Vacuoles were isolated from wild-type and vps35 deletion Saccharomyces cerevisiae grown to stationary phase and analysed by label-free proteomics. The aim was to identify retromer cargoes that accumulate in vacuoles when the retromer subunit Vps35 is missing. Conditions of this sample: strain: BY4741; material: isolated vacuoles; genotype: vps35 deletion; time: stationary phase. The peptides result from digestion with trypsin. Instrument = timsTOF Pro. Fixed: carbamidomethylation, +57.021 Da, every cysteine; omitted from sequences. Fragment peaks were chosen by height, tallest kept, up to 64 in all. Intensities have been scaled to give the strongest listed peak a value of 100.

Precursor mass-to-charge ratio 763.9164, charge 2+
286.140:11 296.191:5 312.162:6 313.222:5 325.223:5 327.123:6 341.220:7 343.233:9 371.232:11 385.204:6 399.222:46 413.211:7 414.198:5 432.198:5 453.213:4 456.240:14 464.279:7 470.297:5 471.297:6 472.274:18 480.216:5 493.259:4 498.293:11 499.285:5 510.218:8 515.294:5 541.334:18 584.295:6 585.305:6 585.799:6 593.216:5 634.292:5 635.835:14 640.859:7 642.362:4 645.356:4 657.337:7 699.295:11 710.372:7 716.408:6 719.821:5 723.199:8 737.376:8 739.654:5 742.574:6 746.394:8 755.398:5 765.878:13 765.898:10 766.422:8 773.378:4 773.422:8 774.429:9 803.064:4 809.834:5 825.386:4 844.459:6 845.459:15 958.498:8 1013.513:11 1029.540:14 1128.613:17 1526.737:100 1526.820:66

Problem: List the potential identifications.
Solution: LDGIVANAGMLEPVK - 0.99

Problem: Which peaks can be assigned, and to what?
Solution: y3 = 343.233, y4 = 472.274, y6 = 716.408, y7 = 773.422, y8 = 844.459, y9 = 958.498, y10 = 1029.540, y11 = 1128.613, b3 = 286.140, b4 = 399.222, b5 = 498.293, y3-H2O = 325.223, y13-H2O++ = 640.859, b8-NH3 = 737.376, a5 = 470.297, parent-NH3++ = 755.398, parent = 1526.820, int GIVA = 341.220

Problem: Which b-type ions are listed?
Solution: b3, b4 and b5.

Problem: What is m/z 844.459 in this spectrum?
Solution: m/z 844.459 corresponds to y8, i.e. the last 8 residues (AGMLEPVK), charge 1+.

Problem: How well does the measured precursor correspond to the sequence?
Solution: With a calculated m/z of 763.9160, the error comes to +0.5 ppm.